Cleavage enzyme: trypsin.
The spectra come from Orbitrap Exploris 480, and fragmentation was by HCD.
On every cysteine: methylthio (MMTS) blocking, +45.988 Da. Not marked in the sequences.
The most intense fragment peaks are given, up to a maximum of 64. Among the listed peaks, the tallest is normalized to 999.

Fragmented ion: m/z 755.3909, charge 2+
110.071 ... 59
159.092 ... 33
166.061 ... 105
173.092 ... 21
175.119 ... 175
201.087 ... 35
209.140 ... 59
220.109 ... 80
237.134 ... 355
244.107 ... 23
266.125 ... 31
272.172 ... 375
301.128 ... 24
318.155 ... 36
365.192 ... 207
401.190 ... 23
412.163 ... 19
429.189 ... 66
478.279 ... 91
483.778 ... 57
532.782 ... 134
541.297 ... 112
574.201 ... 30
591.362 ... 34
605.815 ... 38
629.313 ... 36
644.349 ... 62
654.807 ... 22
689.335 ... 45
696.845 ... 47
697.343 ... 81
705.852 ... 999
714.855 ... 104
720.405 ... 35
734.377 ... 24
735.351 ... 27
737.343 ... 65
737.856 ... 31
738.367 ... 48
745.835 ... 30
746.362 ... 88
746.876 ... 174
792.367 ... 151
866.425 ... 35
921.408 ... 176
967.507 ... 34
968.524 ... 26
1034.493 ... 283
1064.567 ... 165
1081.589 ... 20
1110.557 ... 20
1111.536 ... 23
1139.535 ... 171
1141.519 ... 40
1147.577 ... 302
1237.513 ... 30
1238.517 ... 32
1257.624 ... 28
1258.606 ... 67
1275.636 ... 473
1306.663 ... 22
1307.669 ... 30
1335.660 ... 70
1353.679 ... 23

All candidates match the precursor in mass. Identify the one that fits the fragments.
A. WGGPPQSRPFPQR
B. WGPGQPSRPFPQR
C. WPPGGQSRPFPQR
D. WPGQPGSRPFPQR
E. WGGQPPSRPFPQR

Choice E (WGGQPPSRPFPQR).

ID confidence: 0.99
Matched peaks: y1 +R 175.119; y5 644.349; y9 1081.589; y9(2+) 541.297; b2 +WG 244.107; b3 +G 301.128; b4 +Q 429.189; b8 866.425; b10 +PF 1110.557; b12 +PQ 1335.660; y8-NH3 967.507; y9-NH3 1064.567; y9-NH3(2+) 532.782; y12-NH3 1306.663; b4-NH3 412.163; a4 401.190; a12 1307.669; prec-NH3(2+) 746.876; immonium W 159.092